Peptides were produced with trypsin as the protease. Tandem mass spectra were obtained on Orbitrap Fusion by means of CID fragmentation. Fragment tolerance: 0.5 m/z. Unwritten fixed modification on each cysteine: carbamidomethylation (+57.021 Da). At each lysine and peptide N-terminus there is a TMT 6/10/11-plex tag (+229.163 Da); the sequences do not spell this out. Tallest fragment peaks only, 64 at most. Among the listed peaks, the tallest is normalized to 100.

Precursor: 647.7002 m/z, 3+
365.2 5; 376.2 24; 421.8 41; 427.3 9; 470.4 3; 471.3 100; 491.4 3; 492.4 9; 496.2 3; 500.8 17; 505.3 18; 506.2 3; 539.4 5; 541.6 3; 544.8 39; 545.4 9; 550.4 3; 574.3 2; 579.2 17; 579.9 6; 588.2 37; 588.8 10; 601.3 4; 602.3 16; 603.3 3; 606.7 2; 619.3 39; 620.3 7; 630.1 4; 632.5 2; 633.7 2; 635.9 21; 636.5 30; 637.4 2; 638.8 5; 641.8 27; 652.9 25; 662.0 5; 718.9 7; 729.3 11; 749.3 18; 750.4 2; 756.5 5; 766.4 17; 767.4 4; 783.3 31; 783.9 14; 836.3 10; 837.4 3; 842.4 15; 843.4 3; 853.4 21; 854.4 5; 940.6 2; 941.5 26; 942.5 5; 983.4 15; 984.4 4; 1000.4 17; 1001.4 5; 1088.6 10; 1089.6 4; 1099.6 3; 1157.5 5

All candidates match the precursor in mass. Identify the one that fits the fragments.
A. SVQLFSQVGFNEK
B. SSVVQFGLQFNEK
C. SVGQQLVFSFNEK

It's C: SVGQQLVFSFNEK. The matched b and y ions number 5 for A, 6 for B and 16 for C.

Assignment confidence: 99%
Fragment matches: {"b_7 2+": 471.3, "b_6 2+": 421.8, "y_3": 619.3, "b_8 2+": 544.8, "b_9 2+": 588.2, "b_12 2+": 783.3, "prec-H2O 3+": 641.8, "b_7": 941.5, "b_10-H2O 2+": 652.9, "y_1": 376.2, "y_5": 853.4, "y_4-NH3": 749.3, "y_2": 505.3, "y_6 2+": 500.8, "y_6": 1000.4, "y_4": 766.4, "b_9-H2O 2+": 579.2, "y_3-NH3": 602.3, "y_6-NH3": 983.4, "b_6": 842.4, "b_5": 729.3, "y_5-NH3": 836.3, "b_8": 1088.6, "y_5 2+": 427.3, "b_11 2+": 718.9, "y_3 13C": 620.3, "y_5 13C": 854.4, "b_9-H2O": 1157.5, "y_6 13C": 1001.4, "b_7 13C": 942.5, "y_6-NH3 13C": 984.4, "y_4 13C": 767.4, "b_8 13C": 1089.6, "y_5-NH3 13C": 837.4, "b_6 13C": 843.4, "y_7 2+": 550.4, "y_7": 1099.6, "y_3-NH3 13C": 603.3, "y_2 13C": 506.2, "y_8 2+": 606.7, "y_4-NH3 13C": 750.4}